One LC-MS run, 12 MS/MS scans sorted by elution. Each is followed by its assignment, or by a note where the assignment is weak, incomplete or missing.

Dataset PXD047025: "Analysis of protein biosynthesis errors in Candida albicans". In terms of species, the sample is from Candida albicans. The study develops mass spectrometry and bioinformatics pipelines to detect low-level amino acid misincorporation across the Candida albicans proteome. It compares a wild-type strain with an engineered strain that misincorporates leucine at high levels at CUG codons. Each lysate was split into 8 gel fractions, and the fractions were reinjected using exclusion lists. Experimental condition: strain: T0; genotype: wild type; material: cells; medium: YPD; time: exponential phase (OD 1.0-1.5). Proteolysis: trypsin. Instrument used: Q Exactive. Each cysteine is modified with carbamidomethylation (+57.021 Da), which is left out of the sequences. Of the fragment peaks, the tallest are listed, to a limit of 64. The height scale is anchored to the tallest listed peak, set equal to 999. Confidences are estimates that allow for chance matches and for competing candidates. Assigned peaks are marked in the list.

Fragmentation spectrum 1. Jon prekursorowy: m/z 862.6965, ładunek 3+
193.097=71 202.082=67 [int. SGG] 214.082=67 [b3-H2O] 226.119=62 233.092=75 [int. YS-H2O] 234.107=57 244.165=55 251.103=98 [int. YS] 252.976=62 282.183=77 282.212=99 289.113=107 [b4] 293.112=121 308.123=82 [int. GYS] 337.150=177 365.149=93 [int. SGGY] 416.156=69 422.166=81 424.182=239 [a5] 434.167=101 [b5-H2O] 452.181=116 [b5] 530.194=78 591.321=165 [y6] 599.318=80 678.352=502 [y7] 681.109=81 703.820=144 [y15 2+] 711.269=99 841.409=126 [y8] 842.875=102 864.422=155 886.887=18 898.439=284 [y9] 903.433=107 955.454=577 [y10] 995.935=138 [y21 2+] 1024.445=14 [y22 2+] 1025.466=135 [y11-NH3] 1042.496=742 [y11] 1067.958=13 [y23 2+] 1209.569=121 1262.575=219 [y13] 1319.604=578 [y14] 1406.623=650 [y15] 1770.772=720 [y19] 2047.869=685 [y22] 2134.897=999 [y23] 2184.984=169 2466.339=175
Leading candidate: SSGGYSGGYSGGYSGGYSGGYSGGSSKR
Certainty: 0.99
Runners-up: n/a

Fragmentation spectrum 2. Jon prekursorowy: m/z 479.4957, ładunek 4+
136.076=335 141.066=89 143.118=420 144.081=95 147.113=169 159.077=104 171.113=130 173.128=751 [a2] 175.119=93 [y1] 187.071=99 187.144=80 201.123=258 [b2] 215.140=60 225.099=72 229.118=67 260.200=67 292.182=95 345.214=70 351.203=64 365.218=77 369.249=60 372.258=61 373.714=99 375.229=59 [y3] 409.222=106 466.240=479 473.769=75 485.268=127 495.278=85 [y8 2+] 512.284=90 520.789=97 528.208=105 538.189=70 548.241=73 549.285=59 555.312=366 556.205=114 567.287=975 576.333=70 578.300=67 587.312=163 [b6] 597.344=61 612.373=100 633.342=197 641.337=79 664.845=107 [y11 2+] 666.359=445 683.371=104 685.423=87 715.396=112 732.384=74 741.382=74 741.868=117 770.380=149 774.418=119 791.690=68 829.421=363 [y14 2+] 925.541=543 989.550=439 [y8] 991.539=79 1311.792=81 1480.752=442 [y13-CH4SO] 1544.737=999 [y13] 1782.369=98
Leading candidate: SLGIDTDSHPIKM[Oxidation]ELSR
Certainty: 0.90
Runners-up: n/a

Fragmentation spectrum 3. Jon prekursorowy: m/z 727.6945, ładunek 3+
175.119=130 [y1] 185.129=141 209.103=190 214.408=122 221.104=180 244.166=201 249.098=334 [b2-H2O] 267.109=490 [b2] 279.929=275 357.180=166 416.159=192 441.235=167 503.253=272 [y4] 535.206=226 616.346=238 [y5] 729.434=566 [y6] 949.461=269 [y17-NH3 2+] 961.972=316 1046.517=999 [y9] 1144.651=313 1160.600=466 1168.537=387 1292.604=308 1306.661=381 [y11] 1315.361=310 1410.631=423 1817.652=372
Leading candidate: EHTGGKHQFISDDLLEQAR
Certainty: 0.90
Runners-up: n/a

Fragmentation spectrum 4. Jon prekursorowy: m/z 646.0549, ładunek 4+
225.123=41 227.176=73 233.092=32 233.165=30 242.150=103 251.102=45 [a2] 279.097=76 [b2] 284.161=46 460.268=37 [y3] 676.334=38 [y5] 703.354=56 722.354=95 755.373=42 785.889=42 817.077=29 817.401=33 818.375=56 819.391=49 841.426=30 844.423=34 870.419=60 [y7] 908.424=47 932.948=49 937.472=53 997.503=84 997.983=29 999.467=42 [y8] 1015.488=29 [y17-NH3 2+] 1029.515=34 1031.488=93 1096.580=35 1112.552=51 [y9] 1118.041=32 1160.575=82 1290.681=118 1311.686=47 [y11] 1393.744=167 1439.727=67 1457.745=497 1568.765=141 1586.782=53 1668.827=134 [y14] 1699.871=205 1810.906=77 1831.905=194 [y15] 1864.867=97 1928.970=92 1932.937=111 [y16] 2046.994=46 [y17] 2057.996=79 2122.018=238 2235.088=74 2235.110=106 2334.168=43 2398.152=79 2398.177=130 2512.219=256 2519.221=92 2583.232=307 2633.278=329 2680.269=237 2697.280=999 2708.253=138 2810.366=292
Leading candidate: YDAANNTYVEEAKLEGHTDWVR
Certainty: 0.90
Runners-up: n/a
Probably co-isolated: LISTINANYIEKYEENRKHWGGGIM[Oxidation]GSK, charge 5, m/z 645.73; its peaks: 227.176 b2, 722.354 y8, 2122.018 y18, 2235.110 y19, 2398.177 y20, 2512.219 y21, 2583.232 y22, 2697.280 y23, 2810.366 y24

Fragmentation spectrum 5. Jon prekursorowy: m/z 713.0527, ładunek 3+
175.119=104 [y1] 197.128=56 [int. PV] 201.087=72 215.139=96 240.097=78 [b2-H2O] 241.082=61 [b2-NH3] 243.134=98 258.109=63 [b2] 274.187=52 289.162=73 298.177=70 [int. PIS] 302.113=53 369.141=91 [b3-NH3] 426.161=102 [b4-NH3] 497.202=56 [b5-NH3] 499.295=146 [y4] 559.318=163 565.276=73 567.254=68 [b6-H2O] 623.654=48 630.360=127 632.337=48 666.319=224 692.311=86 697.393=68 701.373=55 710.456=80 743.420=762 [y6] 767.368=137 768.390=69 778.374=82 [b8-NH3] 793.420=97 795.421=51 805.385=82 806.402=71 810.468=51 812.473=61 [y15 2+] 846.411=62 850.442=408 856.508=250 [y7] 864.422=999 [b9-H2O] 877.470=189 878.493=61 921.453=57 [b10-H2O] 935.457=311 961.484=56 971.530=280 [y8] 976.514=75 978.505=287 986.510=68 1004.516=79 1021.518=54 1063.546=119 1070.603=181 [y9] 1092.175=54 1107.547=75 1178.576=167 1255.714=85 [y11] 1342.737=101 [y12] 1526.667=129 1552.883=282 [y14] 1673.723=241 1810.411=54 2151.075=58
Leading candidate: QEQGAAPISGKVDIPFPVQR
Certainty: 0.99
Runners-up: n/a

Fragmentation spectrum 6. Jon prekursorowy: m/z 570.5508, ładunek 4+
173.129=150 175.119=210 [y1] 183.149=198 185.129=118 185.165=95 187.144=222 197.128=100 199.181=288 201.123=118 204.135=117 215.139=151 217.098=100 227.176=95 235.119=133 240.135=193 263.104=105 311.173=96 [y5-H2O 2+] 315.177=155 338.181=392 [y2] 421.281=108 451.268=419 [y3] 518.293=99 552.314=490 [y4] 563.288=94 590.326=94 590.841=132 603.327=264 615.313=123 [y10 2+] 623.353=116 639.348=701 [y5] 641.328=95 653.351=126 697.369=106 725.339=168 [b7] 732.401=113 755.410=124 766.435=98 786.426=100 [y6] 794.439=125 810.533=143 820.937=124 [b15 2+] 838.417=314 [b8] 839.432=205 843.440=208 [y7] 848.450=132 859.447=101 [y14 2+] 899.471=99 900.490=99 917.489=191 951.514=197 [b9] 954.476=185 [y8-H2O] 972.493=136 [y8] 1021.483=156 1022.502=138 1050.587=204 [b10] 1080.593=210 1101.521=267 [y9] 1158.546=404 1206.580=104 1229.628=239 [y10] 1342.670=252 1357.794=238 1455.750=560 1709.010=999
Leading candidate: NAPHAAYLIVKEEGFSTLYR
Certainty: 0.99
Runners-up: n/a

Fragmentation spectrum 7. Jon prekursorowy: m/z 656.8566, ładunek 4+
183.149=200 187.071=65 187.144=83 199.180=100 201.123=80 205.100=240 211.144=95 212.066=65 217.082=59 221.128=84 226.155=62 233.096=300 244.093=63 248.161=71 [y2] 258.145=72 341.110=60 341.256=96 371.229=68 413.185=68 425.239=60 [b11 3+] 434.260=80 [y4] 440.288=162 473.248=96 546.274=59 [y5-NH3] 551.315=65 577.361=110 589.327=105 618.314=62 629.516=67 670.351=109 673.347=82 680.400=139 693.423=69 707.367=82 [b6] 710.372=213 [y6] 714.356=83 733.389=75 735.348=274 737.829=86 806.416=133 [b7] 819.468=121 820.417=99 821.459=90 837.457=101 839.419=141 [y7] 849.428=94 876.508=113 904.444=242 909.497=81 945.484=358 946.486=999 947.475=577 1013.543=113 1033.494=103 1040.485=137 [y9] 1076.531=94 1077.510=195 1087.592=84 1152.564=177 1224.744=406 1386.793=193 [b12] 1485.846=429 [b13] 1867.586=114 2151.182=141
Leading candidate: GHRVEQVKELPLVVSNEFESVTK
Certainty: 0.90
Runners-up: n/a

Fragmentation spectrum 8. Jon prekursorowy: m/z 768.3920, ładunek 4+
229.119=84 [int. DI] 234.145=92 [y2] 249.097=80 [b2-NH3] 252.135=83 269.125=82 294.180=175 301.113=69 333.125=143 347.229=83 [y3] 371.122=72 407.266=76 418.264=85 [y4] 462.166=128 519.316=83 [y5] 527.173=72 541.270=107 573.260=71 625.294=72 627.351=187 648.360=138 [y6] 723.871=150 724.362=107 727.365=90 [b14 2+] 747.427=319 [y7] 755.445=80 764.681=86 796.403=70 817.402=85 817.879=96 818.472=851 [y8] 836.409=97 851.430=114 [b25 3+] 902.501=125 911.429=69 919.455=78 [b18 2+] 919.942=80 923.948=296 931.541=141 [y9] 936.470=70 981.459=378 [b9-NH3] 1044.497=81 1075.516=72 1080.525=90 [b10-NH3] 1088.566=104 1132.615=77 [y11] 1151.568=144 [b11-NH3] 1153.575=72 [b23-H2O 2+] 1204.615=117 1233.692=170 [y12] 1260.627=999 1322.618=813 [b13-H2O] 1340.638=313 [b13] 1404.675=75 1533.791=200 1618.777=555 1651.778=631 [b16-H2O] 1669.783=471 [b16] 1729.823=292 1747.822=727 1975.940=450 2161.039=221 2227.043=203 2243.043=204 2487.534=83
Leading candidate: QHGSDRVAFVAGDITDPATSNIAVETAISK
Certainty: 0.90
Runners-up: n/a

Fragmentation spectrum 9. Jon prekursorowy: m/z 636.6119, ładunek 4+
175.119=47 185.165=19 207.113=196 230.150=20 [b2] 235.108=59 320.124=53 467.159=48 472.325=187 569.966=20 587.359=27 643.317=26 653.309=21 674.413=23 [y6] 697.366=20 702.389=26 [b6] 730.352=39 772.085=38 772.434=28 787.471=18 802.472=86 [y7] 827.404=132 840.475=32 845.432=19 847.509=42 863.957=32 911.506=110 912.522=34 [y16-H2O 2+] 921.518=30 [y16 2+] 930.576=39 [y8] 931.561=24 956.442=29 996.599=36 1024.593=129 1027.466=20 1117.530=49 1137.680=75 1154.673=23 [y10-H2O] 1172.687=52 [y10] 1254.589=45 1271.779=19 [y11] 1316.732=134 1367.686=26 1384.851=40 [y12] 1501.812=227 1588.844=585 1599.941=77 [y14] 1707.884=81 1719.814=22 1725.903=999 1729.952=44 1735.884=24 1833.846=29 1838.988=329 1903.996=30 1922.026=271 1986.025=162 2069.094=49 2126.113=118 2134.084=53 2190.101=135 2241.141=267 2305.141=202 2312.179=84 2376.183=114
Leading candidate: TKSKEQLESQLVELKQELATLK
Certainty: 0.90
Runners-up: n/a
Probably co-isolated: YADGFM[Oxidation]IHSGQPTRDFIDIAIR, charge 4, m/z 635.57; its peaks: 175.119 y1, 235.108 b2, 472.325 y4, 587.359 y5, 847.509 y7, 1316.732 y11, 1501.812 y13, 1725.903 y15, 1838.988 y16, 1986.025 y17, 2305.141 y20, 2376.183 y21

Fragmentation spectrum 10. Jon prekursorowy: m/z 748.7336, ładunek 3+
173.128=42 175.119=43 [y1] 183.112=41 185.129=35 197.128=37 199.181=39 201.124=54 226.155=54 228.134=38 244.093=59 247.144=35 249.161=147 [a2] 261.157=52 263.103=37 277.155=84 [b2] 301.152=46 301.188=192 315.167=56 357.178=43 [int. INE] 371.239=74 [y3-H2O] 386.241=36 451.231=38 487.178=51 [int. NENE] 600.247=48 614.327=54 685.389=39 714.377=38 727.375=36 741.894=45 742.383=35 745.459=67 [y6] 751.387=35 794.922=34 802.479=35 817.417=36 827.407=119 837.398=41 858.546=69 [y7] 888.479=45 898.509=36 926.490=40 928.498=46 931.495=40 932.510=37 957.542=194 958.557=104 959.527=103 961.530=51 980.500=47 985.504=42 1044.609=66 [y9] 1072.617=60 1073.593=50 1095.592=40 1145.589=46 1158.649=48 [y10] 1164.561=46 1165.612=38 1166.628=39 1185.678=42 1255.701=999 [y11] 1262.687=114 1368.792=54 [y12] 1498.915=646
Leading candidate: LYINENEIPNADLKDLITR
Certainty: 0.90
Runners-up: n/a

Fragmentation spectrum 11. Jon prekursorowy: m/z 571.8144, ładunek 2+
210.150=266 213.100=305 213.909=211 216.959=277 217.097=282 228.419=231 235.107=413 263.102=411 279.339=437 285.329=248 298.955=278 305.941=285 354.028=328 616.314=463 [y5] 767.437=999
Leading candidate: LDGKLPEGWK
Certainty: 0.60
Runners-up: anything else 0.40

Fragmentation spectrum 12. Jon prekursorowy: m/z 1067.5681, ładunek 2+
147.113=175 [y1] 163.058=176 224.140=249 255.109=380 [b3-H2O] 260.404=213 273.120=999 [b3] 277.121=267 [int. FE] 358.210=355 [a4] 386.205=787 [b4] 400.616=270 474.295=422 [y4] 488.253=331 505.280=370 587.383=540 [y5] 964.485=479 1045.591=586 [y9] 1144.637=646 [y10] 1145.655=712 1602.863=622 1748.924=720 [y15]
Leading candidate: GTNIFENTIVTDEILEVVK
Certainty: 0.90
Runners-up: n/a